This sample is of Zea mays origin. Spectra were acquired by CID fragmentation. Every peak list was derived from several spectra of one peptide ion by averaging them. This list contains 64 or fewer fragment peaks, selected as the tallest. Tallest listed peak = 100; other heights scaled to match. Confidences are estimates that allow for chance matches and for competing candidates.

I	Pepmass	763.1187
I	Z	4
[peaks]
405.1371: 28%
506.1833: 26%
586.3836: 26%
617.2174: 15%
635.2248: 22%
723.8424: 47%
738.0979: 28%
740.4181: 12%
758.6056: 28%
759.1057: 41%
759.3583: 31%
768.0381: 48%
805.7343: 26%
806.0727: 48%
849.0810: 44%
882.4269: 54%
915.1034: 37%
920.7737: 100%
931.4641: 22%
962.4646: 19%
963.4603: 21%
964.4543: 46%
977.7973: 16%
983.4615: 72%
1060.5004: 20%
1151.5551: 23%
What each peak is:
586.3836  y5
931.4641  y8
1060.5004  y9
962.4646  y17^2
1151.5551  y21^2
768.0381  y21^3
805.7343  y22^3
882.4269  y24^3
920.7737  y25^3
964.4543  y26^3
983.4615  y27^3
405.1371  b4
506.1833  b5
635.2248  b6
617.2174  b6-H2O
758.6056  p-H2O^4
806.0727  y22^3 M+1
Interpretation: TGMDTEIGAIHAQIHQASQEDDDTPLKK, 0.90
PTMs: none
Theoretical neutral mass: 3048.4458 Da
Explained intensity: 69%
Cleavages seen: 11 of 27